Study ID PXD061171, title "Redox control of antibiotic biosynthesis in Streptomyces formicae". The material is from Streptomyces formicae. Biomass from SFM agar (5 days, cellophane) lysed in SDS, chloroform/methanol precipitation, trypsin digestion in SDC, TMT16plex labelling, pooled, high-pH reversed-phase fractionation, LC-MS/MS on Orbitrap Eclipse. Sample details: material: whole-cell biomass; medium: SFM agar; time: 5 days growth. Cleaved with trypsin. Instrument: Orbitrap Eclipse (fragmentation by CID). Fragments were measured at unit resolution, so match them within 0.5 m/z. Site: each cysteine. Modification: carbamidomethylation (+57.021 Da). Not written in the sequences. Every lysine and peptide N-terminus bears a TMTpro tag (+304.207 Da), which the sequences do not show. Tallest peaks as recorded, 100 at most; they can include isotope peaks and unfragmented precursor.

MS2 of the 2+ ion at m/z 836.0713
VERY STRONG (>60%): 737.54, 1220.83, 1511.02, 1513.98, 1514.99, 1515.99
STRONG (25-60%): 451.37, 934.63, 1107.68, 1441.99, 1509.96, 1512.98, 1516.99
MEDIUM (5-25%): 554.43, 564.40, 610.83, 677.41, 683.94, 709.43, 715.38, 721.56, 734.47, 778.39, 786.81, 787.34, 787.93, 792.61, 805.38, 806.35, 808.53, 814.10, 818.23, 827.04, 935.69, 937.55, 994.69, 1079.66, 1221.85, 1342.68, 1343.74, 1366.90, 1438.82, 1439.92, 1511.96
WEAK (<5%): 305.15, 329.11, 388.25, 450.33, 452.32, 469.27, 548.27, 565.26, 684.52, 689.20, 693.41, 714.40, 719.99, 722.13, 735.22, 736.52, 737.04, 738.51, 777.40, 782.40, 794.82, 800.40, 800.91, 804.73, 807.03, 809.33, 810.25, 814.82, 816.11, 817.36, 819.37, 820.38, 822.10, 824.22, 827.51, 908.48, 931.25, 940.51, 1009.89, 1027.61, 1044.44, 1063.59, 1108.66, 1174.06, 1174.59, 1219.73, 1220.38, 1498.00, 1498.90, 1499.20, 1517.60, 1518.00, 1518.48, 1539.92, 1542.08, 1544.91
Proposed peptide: KVTGLIK
Probability correct: 98%
Mods: only the fixed ones | Calculated mass: 1670.1276 Da | Precursor error: +0.3 ppm | Bonds covered: 5 of 6 | Organism: Streptomyces formicae | Residues whose order the peaks leave open: V2-T3
Fragment assignments: 451.37 is y1, 452.32 is y1 iso1, 554.43 is b5^2, 564.40 is y2, 565.26 is y2 iso1, 610.83 is b6^2, 677.41 is y3, 709.43 is a1, 734.47 is y4, 737.54 is b1, 738.51 is b1 iso1, 808.53 is a2, 827.04 is parent-H2O^2, 934.63 is y6, 935.69 is y6 iso1, 937.55 is b3, 994.69 is b4, 1107.68 is b5, 1108.66 is b5 iso1, 1220.83 is b6, 1221.85 is b6 iso1